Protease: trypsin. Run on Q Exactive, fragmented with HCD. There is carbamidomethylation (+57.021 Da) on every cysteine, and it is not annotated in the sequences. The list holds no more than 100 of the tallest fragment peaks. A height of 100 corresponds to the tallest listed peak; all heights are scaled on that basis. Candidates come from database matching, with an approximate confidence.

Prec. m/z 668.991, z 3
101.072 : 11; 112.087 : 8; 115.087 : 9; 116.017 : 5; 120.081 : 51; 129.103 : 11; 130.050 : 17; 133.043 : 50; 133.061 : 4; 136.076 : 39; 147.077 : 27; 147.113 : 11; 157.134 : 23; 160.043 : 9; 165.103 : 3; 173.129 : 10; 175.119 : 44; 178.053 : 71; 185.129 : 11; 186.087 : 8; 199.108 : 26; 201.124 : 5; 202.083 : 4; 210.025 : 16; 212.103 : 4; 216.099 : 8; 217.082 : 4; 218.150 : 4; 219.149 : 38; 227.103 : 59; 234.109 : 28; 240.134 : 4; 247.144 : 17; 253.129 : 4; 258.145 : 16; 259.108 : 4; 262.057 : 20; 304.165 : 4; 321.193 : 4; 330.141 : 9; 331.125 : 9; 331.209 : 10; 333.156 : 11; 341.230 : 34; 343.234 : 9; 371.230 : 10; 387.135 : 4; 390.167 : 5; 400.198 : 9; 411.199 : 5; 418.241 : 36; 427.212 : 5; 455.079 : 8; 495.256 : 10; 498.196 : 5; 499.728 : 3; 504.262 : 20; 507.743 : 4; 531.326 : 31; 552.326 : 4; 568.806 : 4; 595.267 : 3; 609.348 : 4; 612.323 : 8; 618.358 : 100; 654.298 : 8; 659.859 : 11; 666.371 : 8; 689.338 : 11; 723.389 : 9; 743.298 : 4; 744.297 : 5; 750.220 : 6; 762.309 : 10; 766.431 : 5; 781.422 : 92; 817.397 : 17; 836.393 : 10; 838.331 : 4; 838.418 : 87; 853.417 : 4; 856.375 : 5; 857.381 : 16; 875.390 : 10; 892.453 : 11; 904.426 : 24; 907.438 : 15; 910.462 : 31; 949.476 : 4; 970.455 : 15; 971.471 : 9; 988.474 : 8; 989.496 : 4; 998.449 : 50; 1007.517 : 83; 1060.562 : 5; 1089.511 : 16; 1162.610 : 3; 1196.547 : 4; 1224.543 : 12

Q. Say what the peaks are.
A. 175.12 is y1 +R; 331.21 is y3 +GV; 418.24 is y4 +S; 531.33 is y5 +L; 618.36 is y6 +S; 781.42 is y7 +Y; 910.46 is y8 +E; 1007.52 is y9 +P; 504.26 is y9 2+; 185.13 is b2 +AI; 341.23 is b3 +R; 552.33 is b5 +PN; 609.35 is b6 +G; 666.37 is b7 +G; 723.39 is b8 +G; 838.42 is b9 +D; 998.45 is b10 +C; 499.73 is b10 2+; 1224.54 is b12 +PE; 892.45 is y8-H2O; 495.26 is y9-H2O 2+; 411.20 is b9-NH3 2+; 857.38 is b17-H2O 2+; 157.13 is a2; 970.46 is a10; 1196.55 is a12; 173.13 is internal-SL-CO; 199.11 is internal-PE-CO; 201.12 is internal-SL; 212.10 is internal-PN; 227.10 is internal-PE; 240.13 is internal-LSG-H2O; 258.15 is internal-LSG; 387.14 is internal-CPE; 390.17 is internal-PEY; 498.20 is internal-PNGGGD; 112.09 is imm(R-NH3); 133.04 is imm(C(cam)); 136.08 is imm(Y)

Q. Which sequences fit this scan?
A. AIRPNGGGDCPEYSLSGVR, 99%

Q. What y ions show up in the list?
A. y1, y3, y4, y5, y6, y7, y8 and y9.

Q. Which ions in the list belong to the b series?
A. b2, b3, b5, b6, b7, b8, b9, b10 and b12.

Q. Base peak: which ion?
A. m/z 618.358 = y6; the last 6 residues (SLSGVR), charge 1+.